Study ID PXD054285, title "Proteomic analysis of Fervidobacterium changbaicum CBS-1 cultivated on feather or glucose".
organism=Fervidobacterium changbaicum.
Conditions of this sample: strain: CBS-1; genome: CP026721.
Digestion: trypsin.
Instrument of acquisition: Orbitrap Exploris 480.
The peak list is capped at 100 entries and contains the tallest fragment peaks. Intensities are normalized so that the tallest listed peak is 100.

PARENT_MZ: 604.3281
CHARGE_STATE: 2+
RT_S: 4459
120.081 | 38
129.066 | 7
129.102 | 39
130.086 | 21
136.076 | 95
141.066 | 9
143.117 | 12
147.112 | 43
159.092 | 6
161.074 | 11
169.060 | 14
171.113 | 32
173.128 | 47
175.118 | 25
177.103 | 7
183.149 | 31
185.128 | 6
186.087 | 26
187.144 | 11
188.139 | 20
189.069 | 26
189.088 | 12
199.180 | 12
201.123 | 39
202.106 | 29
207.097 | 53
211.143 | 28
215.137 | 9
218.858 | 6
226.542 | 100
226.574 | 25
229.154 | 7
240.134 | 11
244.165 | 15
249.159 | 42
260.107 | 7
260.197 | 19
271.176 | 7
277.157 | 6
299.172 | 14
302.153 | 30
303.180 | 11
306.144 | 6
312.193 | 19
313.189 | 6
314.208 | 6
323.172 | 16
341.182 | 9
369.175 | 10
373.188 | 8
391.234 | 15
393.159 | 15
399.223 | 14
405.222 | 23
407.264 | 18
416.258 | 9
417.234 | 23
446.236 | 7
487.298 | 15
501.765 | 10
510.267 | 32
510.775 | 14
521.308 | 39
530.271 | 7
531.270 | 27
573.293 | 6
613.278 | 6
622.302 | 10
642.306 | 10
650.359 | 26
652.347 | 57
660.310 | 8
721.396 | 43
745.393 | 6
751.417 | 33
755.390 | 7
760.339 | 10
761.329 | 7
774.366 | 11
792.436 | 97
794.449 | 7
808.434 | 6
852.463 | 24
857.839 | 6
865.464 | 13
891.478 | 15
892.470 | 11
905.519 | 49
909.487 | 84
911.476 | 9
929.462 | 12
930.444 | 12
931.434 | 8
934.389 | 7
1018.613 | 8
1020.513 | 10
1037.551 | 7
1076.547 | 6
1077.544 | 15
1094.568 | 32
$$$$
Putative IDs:
#1 LGQGTVMNFLK, probability 0.99
PTMs: none; Molecular formula: C54H90N14O15S; Monoisotopic mass: 1206.6431 Da; Precursor error: -1.2 ppm; Protein match: peptidoglycan glycosyltransferase (CBS1_03150, A0ABX5QR04); Residues: 393-403
Fragment ions: 147.112 y1; 260.197 y2; 407.264 y3; 521.308 y4; 652.347 y5; 751.417 y6; 852.463 y7; 909.487 y8; 1037.551 y9; 1094.568 y10; 171.113 b2; 299.172 b3; 129.102 y1-H2O; 130.086 y1-NH3; 891.478 y8-H2O; 446.236 y8-H2O 2+; 1020.513 y9-NH3; 510.267 y9-H2O 2+; 1076.547 y10-H2O; 1077.544 y10-NH3; 930.444 b9-H2O; 931.434 b9-NH3; 143.117 a2; 271.176 a3; 393.159 internal-MNF; 120.081 imm. F